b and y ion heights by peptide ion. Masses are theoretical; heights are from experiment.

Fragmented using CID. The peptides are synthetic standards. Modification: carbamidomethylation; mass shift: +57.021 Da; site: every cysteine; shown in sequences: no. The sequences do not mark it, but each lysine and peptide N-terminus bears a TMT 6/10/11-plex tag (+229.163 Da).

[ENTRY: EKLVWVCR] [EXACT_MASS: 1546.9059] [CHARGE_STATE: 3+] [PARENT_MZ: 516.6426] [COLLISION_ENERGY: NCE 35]
(175.119 12) (y1);
(335.150 4) (y2);
(359.213 19) (b1);
(360.187 2) (y5++);
(415.281 53) (b3++);
(434.218 7) (y3);
(464.815 100) (b4++);
(557.855 71) (b5++);
(595.357 34) (y7++);
(607.389 50) (b6++);
(620.297 33) (y4);
(687.404 30) (b7++);
(719.366 14) (y5);
(829.555 2) (b3);
(832.450 9) (y6);
(928.623 5) (b4);
(1114.703 2) (b5)

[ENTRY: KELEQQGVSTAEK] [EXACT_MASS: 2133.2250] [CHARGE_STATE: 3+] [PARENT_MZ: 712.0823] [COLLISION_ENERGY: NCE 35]
(294.218 1) (b1++);
(358.739 12) (b2++);
(376.276 18) (y1);
(415.281 4) (b3++);
(479.802 22) (b4++);
(505.318 19) (y2);
(543.832 20) (b5++);
(576.355 24) (y3);
(587.428 5) (b1);
(588.825 2) (y9++);
(607.861 50) (b6++);
(636.372 47) (b7++);
(653.346 2) (y10++);
(677.403 29) (y4);
(685.906 100) (b8++);
(716.471 2) (b2);
(729.422 27) (b9++);
(764.435 61) (y5);
(779.946 10) (b10++);
(815.464 11) (b11++);
(829.555 2) (b3);
(863.504 8) (y6);
(879.986 21) (b12++);
(920.525 26) (y7);
(958.597 6) (b4);
(1048.584 6) (y8);
(1086.656 5) (b5);
(1176.642 4) (y9);
(1214.714 1) (b6);
(1271.736 2) (b7);
(1370.804 1) (b8);
(1418.769 1) (y11)

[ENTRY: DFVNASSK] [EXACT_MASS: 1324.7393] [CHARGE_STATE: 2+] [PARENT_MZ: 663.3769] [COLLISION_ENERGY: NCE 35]
(345.197 80) (b1);
(376.276 41) (y1);
(463.308 30) (y2);
(491.282 4) (y7++);
(492.266 69) (b2);
(550.340 67) (y3);
(591.334 62) (b3);
(621.377 56) (y4);
(705.377 51) (b4);
(735.420 100) (y5);
(776.414 45) (b5);
(834.488 55) (y6);
(863.446 19) (b6);
(950.478 16) (b7);
(981.557 60) (y7)

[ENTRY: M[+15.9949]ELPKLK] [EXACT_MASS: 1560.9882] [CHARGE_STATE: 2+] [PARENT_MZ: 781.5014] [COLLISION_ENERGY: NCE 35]
(376.276 33) (y1);
(377.206 11) (b1);
(472.339 14) (y4++);
(489.360 11) (y2);
(506.248 29) (b2);
(528.881 26) (y5++);
(537.325 5) (b5++);
(593.867 21) (b6++);
(619.332 47) (b3);
(716.385 3) (b4);
(846.618 4) (y3);
(943.670 100) (y4);
(1056.755 35) (y5);
(1073.643 7) (b5);
(1185.797 21) (y6);
(1186.727 25) (b6)

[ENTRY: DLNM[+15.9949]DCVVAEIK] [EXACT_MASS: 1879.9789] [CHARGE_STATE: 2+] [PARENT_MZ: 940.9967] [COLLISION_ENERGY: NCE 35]
(345.197 5) (b1);
(376.276 100) (y1);
(458.281 3) (b2);
(489.360 12) (y2);
(524.307 3) (y7++);
(572.324 17) (b3);
(581.821 1) (y8++);
(618.402 3) (y3);
(655.338 15) (y9++);
(689.440 5) (y4);
(712.360 4) (y10++);
(719.360 3) (b4);
(768.902 6) (y11++);
(788.508 25) (y5);
(834.386 69) (b5);
(887.576 41) (y6);
(994.417 2) (b6);
(1047.607 65) (y7);
(1093.486 8) (b7);
(1162.634 11) (y8);
(1192.554 2) (b8);
(1263.591 4) (b9);
(1309.669 13) (y9);
(1392.634 5) (b10);
(1423.712 3) (y10);
(1505.718 26) (b11);
(1536.796 10) (y11)

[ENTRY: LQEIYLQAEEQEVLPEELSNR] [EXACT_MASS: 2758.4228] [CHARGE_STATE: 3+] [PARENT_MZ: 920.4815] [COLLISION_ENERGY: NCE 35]
(343.254 2) (b1);
(376.194 10) (y3);
(471.313 2) (b2);
(489.278 5) (y4);
(600.355 2) (b3);
(618.321 4) (y5);
(657.338 2) (y11++);
(713.440 10) (b4);
(747.363 2) (y6);
(821.900 2) (y14++);
(844.416 100) (y7);
(876.503 12) (b5);
(885.929 8) (y15++);
(957.500 45) (y8);
(989.587 11) (b6);
(1024.003 2) (y17++);
(1056.568 11) (y9);
(1080.545 1) (y18++);
(1117.646 12) (b7);
(1145.066 1) (y19++);
(1185.611 5) (y10);
(1188.683 7) (b8);
(1313.670 1) (y11);
(1317.725 7) (b9);
(1442.712 1) (y12);
(1446.768 6) (b10);
(1574.826 1) (b11);
(1802.937 2) (b13);
(1916.021 2) (b14)

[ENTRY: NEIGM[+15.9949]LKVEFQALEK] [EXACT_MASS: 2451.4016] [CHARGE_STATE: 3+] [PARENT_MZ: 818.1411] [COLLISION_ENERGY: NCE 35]
(376.276 100) (y1);
(473.256 100) (b2);
(505.318 50) (y2);
(586.340 100) (b3);
(618.402 50) (y3);
(680.407 50) (b8++);
(689.440 100) (y4);
(744.928 100) (b9++);
(775.471 50) (y9++);
(882.492 100) (b11++);
(934.042 50) (y12++);
(964.567 100) (y6);
(990.584 50) (y13++);
(1039.074 50) (b14++)

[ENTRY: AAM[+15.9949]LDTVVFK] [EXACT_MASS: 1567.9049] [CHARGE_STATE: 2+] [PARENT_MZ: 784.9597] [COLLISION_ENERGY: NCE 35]
(301.207 15) (b1);
(372.244 14) (b2);
(376.276 27) (y1);
(519.280 9) (b3);
(523.344 51) (y2);
(622.413 43) (y3);
(632.364 10) (b4);
(721.481 16) (y4);
(747.391 51) (b5);
(822.529 100) (y5);
(848.439 11) (b6);
(937.556 29) (y6);
(947.507 23) (b7);
(1046.575 32) (b8);
(1050.640 19) (y7);
(1193.644 17) (b9);
(1197.675 9) (y8);
(1268.712 9) (y9)